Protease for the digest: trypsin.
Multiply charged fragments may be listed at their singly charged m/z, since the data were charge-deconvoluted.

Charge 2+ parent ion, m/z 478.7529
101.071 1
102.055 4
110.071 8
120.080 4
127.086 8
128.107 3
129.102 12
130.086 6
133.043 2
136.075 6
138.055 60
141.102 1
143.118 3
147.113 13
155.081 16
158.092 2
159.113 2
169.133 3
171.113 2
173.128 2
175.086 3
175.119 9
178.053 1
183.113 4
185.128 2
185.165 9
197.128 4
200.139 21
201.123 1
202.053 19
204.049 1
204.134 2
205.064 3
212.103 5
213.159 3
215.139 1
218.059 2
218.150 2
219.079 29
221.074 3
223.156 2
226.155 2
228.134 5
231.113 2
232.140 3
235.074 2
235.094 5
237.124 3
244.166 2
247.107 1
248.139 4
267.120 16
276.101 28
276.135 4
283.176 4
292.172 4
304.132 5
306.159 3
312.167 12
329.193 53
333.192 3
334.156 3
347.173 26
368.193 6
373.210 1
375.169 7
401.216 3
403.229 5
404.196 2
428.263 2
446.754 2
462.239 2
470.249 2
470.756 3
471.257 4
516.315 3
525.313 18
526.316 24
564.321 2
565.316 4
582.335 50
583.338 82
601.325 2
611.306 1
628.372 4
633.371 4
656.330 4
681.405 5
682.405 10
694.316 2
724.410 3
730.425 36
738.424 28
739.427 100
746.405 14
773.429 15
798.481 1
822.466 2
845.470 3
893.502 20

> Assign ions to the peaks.
175.119 = y(1); 232.140 = y(2); 329.193 = y(3); 428.263 = y(4); 525.313 = y(5); 582.335 = y(6); 681.405 = y(7); 738.424 = y(8); 219.079 = b(2); 276.101 = b(3); 375.169 = b(4); 158.092 = y(1)-NH3; 312.167 = y(3)-NH3; 155.081 = b(2)-CH4SO; 212.103 = b(3)-CH4SO; 368.193 = b(5)-CH4SO; 347.173 = a(4); 446.754 = p-CH4SO++; 304.132 = internal-M[Oxidation]GV

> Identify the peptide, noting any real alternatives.
1) AM[Oxidation]GVGPVPGR 99%

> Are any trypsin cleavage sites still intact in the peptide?
None present.

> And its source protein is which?
Zinc finger CCCH domain-containing protein 14 (LOC107769987, A0A1S3XYD3, Nicotiana tabacum), residues 138 to 147.

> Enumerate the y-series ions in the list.
y1, y2, y3, y4, y5, y6, y7 and y8.